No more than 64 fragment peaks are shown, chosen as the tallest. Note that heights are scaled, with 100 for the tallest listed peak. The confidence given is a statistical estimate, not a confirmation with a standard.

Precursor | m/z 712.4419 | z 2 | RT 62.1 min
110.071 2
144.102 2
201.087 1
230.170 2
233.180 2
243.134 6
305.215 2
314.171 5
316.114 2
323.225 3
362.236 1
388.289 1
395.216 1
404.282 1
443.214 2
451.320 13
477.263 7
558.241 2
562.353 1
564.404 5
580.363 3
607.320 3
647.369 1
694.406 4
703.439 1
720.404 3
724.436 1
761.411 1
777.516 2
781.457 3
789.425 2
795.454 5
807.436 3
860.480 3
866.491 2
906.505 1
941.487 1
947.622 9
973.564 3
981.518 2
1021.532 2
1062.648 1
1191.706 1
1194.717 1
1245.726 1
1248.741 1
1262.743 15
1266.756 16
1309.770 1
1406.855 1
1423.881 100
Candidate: [+304.2071]-GN[+0.9840]GINVLK[+304.2071] (tentative); else [+304.2071]-GN[+0.9840]GINVIK[+304.2071] (tentative)
Mass alone cannot separate the I and L versions.
Measured neutral mass: 1422.869 Da
Fragment annotation under the best match:
305.215 → tag ion
362.236 → b1
451.320 → y1
477.263 → b2
564.404 → y2
647.369 → b4
703.439 → p-H2O(2+)
761.411 → b5
777.516 → y4
860.480 → b6
947.622 → y6
973.564 → b7
1062.648 → y7
1423.881 → p

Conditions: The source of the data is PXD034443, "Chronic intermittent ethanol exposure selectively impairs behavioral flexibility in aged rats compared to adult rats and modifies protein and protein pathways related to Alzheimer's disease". This sample is of Rattus norvegicus origin. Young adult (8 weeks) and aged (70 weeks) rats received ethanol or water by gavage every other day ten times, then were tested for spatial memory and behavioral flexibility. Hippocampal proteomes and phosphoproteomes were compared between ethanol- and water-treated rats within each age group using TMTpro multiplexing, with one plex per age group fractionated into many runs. Recorded for this sample: material: hippocampus; time: aged (70 weeks old at start); tmt mix: ethanol gavage and water gavage rats; fraction: 6. Enzyme: trypsin. Tandem mass spectra were obtained on Q Exactive HF.